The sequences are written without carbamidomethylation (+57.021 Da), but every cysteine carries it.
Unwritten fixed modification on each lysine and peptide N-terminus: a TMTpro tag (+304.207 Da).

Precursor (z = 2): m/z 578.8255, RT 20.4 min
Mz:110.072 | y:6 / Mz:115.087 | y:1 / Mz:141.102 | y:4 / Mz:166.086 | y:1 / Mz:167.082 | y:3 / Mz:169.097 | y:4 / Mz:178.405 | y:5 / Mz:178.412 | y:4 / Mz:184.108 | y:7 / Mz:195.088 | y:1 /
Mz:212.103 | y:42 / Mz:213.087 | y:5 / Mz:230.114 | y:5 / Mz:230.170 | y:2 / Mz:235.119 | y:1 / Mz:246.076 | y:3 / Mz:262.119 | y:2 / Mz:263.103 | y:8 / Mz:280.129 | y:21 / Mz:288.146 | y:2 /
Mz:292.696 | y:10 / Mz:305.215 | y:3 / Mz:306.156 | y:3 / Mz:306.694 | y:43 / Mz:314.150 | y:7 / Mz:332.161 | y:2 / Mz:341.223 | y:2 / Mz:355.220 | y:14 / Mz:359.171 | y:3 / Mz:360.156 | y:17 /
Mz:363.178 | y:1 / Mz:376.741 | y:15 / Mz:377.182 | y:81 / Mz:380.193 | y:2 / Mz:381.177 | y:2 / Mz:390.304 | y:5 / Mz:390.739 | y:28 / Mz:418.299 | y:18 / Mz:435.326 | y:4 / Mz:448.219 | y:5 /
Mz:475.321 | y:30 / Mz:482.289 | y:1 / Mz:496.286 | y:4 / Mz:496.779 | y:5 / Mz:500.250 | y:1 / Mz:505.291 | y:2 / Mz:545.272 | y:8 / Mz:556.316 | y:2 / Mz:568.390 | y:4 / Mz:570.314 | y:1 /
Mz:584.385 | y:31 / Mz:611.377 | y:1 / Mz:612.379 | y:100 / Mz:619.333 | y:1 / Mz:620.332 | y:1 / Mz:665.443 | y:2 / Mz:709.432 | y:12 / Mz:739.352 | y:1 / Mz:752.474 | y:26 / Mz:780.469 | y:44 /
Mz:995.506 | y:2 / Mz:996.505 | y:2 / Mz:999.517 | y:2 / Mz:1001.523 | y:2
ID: IGHPAPNF
Confidence: almost certain, 99%
Mods: only the fixed ones
Formula: C48[13C]7H82N12[15N]2O13
Theoretical neutral mass: 1155.6361 Da
Intensity explained: 79%
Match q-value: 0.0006
Source protein: Peroxiredoxin-1 (PRDX1, Q06830)
Protein's organism: Homo sapiens
Cleavage: one end was not made by the enzyme
Order not shown by the fragments: none
Matched peaks: 166.086: y1, 280.129: y2, 377.182: y3, 448.219: y4, 545.272: y5, 739.352: y7, 418.299: b1, 475.321: b2, 612.379: b3, 709.432: b4, 355.220: b4 2+, 780.469: b5, 390.739: b5 2+, 496.286: b7 2+, 262.119: y2-H2O, 263.103: y2-NH3, 359.171: y3-H2O, 360.156: y3-NH3, 390.304: a1, 584.385: a3, 752.474: a5, 570.314: precursor-NH3 2+, 141.102: internal-PA-CO, 169.097: internal-PA, 184.108: internal-PN-CO, 195.088: internal-GH, 212.103: internal-PN, 235.119: internal-HP, 306.156: internal-HPA, 363.178: internal-GHPA, 380.193: internal-PAPN, 110.072: Imm-H, 305.215: intact tag

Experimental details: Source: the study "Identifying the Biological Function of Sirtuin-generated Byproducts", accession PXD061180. Species of origin: Homo sapiens. Experimental condition: strain: HCT116; material: cell lysate; extract: soluble fraction after 48-58 °C heat gradient; multiplexed treatments: water control, O-acetyl-ADP-ribose, ADP-ribose, nicotinamide, NAD, AMP (1 mM each). The protein sample was treated with trypsin for digestion. MS instrument: Orbitrap Fusion Lumos | fragmentation: HCD.